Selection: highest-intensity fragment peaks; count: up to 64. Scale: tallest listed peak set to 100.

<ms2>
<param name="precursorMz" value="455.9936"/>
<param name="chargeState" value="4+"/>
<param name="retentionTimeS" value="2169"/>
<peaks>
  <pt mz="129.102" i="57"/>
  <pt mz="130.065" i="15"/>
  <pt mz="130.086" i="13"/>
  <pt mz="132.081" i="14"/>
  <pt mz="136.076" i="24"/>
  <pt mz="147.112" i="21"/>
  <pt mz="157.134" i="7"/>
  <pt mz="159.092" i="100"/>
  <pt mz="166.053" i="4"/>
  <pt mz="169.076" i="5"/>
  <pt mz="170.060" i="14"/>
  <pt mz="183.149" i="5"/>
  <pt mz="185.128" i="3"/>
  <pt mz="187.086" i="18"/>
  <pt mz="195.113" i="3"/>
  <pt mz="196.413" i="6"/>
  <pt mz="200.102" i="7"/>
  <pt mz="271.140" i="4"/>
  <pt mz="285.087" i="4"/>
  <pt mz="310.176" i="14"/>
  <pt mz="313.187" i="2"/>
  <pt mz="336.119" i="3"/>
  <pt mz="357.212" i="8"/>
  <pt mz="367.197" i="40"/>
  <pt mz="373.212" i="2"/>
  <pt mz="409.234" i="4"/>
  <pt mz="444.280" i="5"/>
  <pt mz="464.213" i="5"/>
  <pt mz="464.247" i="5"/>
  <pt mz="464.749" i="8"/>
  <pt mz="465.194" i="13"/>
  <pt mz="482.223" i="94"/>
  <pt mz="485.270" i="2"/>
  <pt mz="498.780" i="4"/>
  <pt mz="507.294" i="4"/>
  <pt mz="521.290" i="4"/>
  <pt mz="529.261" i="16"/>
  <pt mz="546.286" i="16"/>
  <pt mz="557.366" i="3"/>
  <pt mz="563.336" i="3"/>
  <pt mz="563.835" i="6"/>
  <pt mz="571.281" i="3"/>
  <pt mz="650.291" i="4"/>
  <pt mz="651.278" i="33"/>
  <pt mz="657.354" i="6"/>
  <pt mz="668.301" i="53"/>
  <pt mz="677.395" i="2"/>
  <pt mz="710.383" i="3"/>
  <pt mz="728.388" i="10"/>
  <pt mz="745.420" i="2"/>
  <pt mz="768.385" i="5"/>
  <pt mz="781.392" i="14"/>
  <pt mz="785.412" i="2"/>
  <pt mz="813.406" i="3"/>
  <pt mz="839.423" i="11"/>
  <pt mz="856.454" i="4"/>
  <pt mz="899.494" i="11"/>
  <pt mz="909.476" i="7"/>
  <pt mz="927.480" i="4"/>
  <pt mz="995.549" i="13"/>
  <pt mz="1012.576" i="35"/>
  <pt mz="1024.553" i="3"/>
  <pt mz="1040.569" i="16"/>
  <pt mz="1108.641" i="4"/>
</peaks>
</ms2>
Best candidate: KVEGDKAQALLWN(deam)GYK, probability 99%
Elemental formula: C83H129N21O25
Calculated monoisotopic mass: 1819.9468 Da
Mass error: -0.9 ppm
Bond coverage: 12 of 15
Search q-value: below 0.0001
Observed mass: 1819.945 Da
Residues the ladder does not order: K1-E3, G4-D5
Labelled peaks: 129.102 is y1-H2O; 130.086 is y1-NH3; 136.076 is immonium Y; 147.112 is y1; 157.134 is int AL-CO; 159.092 is immonium W; 185.128 is int AL; 200.102 is int AQ; 271.140 is int AQA; 310.176 is y2; 313.187 is int QAL; 336.119 is int N(deam)GY; 357.212 is b3; 367.197 is y3; 464.213 is y4-H2O; 464.247 is b9++; 465.194 is y4-NH3; 482.223 is y4; 529.261 is b5; 651.278 is y5-NH3; 657.354 is b6; 668.301 is y5; 710.383 is b7-H2O; 728.388 is b7; 781.392 is y6; 839.423 is b8-NH3; 856.454 is b8; 899.494 is a9; 909.476 is b9-H2O; 927.480 is b9; 1012.576 is a10; 1040.569 is b10

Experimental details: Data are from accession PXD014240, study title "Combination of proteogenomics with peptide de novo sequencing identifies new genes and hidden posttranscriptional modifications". The sample under study is from Sordaria macrospora. Proteins were digested with trypsin.